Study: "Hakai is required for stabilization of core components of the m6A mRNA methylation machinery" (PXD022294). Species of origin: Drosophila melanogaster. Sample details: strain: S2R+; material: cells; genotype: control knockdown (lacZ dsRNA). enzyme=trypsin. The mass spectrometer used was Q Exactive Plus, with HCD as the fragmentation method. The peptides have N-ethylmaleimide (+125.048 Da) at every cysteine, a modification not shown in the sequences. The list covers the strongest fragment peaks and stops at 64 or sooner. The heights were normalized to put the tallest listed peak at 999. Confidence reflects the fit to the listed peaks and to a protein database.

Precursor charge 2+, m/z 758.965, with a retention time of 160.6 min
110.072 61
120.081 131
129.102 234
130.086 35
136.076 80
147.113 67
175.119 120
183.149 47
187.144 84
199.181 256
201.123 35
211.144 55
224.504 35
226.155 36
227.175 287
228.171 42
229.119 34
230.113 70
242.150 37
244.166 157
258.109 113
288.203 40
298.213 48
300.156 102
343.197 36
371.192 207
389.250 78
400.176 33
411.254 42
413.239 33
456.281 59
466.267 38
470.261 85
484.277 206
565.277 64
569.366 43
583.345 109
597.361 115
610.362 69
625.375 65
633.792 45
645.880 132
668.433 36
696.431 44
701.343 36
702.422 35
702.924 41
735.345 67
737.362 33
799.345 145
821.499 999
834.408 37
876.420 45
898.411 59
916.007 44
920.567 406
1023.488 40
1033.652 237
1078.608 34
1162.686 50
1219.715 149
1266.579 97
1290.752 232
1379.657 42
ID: LLAGEIVPVHVTLR
Match probability: 99%
Other possibilities: n/a
Mods: none; Chemical formula: C70H121N19O18; Calculated mass: 1515.9137 Da; Explained intensity: 67%; Bonds covered: 11 of 13; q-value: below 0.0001
Ions assigned: {"175.119": "y1", "288.203": "y2", "389.250": "y3", "625.375": "y5", "821.499": "y7", "411.254": "y7++", "920.567": "y8", "1033.652": "y9", "1162.686": "y10", "1219.715": "y11", "610.362": "y11++", "1290.752": "y12", "645.880": "y12++", "702.422": "y13++", "227.175": "b2", "298.213": "b3", "484.277": "b5", "597.361": "b6", "696.431": "b7", "466.267": "b5-H2O", "199.181": "a2", "456.281": "a5", "569.366": "a6", "668.433": "a7", "201.123": "VT internal", "242.150": "LAG internal", "258.109": "AGE internal", "300.156": "GEI internal", "371.192": "LAGE internal", "110.072": "immonium H", "702.924": "y13++ M+1"}